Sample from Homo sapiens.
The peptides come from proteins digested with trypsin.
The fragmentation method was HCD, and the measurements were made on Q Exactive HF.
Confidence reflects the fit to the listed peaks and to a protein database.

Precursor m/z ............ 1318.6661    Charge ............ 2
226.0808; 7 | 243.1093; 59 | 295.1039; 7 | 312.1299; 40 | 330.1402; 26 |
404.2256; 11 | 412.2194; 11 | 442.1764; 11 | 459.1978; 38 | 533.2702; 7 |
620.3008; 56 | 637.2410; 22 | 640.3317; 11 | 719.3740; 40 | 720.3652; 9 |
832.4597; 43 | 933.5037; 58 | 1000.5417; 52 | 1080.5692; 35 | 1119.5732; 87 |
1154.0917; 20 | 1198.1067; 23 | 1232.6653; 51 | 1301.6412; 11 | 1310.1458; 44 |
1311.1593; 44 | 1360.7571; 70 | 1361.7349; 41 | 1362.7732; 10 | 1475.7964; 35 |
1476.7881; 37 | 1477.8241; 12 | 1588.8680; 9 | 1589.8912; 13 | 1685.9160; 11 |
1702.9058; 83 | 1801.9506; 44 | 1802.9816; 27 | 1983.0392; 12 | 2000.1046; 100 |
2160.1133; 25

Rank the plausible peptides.
NQSFC(cam)PTVNLDKLWTLVSEQTR
Match probability: 99%

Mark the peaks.
y17 2000.1046, y9 1119.5732, y14 1702.9058, y11 1360.7571, b2 243.1093, y8 933.5037, y5 620.3008, y17(2+) 1000.5417, y10 1232.6653, y15 1801.9506, prec-NH3(2+) 1310.1458, y7 832.4597, y6 719.3740, b3-H2O 312.1299, b4-H2O 459.1978, y12 isotope 1476.7881, y18(2+) 1080.5692, y12 1475.7964, b3 330.1402, y18 2160.1133, b5 637.2410, y19(2+) 1154.0917, y17-NH3 1983.0392, y14-NH3 1685.9160, y3 404.2256, PTVN internal 412.2194, PTVNLD internal 640.3317, y13 1588.8680, y4 533.2702, b2-NH3 226.0808

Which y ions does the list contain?
y3, y4, y5, y6, y7, y8, y9, y10, y11, y12, y13, y14, y15, y17, y18 and y19.

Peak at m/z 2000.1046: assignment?
m/z 2000.1046 is labelled y17, which refers to the last 17 residues (PTVNLDKLWTLVSEQTR), charge 1+.

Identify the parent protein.
Large ribosomal subunit protein uL15 (RPL27A, P46776), residues 66 to 87.

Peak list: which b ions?
b2, b3 and b5.